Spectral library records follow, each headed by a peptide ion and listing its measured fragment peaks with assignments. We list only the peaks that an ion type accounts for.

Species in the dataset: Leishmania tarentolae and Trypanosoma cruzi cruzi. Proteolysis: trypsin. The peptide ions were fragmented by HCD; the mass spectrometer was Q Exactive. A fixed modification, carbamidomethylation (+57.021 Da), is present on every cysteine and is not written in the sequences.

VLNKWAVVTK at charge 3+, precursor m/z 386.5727
[84.081, 47] imm(K-17)
[86.097, 100] imm(L/I)
[87.056, 3] imm(N)
[101.108, 3] imm(K)
[129.102, 88] y1-18
[130.086, 18] y1-17
[147.113, 35] y1
[159.092, 18] imm(W)
[171.113, 4] internal-AV
[171.149, 3] internal-VV-28
[173.129, 3] internal-VT-28
[183.113, 7] internal-VT-18
[185.165, 59] a2
[199.144, 4] internal-VV
[200.140, 3] internal-LN-28
[201.123, 4] internal-VT
[213.160, 15] b2
[228.133, 8] internal-LN
[230.150, 11] y2-18
[243.145, 15] internal-NK
[248.160, 49] y2
[258.124, 7] internal-WA
[270.181, 3] internal-AVV
[347.229, 27] y3
[356.230, 3] internal-LNK
[357.191, 14] internal-WAV
[416.257, 4] y7^2
[429.224, 6] internal-NKW
[446.298, 13] y4
[456.257, 4] internal-WAVV
[464.764, 2] y8-17^2
[473.280, 6] y8^2
[500.261, 4] internal-NKWA
[517.335, 21] y5
[529.824, 3] y9^2
[542.312, 3] internal-LNKW
[685.406, 3] y6-18
[695.388, 3] b6-17
[703.414, 37] y6
[712.414, 6] b6
[811.485, 3] b7
[831.510, 9] y7
Reliability: 99%

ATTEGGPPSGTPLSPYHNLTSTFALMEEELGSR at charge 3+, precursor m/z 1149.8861
[256.130, 56] b3-18
[288.120, 16] internal-TEG
[319.172, 30] y3
[385.175, 24] b4-18
[432.257, 17] y4
[440.215, 26] internal-PPSGT
[499.219, 29] b6-18
[517.228, 16] b6
[561.301, 37] y5
[690.341, 35] y6
[819.392, 52] y7
[950.425, 87] y8
[1063.516, 75] y9
[1134.557, 100] y10
[1246.614, 45] y22^2
[1281.630, 35] y11
[1382.672, 30] y12
[1417.684, 28] y26^2
[1466.210, 36] y27^2
[1466.708, 74] y27^2+i
[1469.695, 77] y13
[1495.714, 24] b16-18
[1523.218, 31] y29^2
[1570.758, 71] y14
[1683.843, 32] y15
[1797.879, 33] y16
Reliability: 99%